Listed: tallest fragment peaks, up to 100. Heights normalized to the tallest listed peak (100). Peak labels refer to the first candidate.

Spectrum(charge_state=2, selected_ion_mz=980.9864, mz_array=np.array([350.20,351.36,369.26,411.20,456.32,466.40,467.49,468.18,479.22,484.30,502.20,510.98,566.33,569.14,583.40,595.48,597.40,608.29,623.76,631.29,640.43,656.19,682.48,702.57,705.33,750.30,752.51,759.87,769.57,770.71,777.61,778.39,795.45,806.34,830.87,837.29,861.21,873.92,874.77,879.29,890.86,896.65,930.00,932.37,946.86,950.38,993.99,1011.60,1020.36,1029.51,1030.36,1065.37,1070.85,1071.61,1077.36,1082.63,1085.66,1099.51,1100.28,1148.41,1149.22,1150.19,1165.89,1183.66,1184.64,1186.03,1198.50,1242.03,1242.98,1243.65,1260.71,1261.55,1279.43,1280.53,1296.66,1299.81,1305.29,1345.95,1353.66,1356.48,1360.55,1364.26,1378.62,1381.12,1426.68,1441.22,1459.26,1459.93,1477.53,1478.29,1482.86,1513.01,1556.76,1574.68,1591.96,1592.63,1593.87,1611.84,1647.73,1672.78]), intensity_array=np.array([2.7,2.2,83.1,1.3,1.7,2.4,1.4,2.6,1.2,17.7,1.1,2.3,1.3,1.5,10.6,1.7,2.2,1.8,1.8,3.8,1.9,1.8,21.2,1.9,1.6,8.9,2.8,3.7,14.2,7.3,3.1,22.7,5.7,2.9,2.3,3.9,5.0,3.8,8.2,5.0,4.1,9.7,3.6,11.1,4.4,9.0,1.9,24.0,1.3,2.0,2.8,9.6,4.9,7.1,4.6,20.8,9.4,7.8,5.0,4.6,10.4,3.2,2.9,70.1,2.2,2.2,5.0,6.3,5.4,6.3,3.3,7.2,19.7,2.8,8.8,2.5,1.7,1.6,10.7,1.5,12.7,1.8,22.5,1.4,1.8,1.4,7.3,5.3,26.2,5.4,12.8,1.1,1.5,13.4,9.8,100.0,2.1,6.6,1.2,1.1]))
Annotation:
369.26,y3 +PPR
484.30,y4 +D
583.40,y5 +V
682.48,y6 +V
795.45,y7 +L
896.65,y8 +T
1011.60,y9 +D
1082.63,y10 +A
1183.66,y11 +T
1296.66,y12 +I
1353.66,y13 +G
1482.86,y14 +E
1611.84,y15 +E
350.20,b2 +WY
778.39,b6
950.38,b8 +TA
1065.37,b9 +D
1279.43,b11 +TL
1378.62,b12 +V
1477.53,b13 +V
1592.63,b14 +D
466.40,y4-H2O
777.61,y7-H2O
932.37,b8-H2O
1148.41,b10-H2O
1261.55,b11-H2O
1360.55,b12-H2O
1459.93,b13-H2O
1574.68,b14-H2O
750.30,a6
1184.64,y11 13C
1280.53,b11 13C
Proposed peptide: WYEEGITADTLVVDPPR 98%
Mods: none
Formula: C89H133N21O29
Calculated monoisotopic mass: 1959.9578 Da
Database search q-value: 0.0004
Taxon: Bacillus subtilis
Order taken from the database: W1-Y2, P15-R17

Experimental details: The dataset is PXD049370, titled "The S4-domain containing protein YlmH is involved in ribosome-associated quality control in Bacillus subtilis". The specimen is from Bacillus subtilis subsp. subtilis str. 168. Experimental condition: strain: 168; material: cells; medium: LB; extract: anti-FLAG affinity pull-down, in-gel tryptic digest. Proteolytic enzyme: trypsin. The instrument used was Q Exactive Plus. Fragment masses are of low resolution, good to about 0.5 m/z.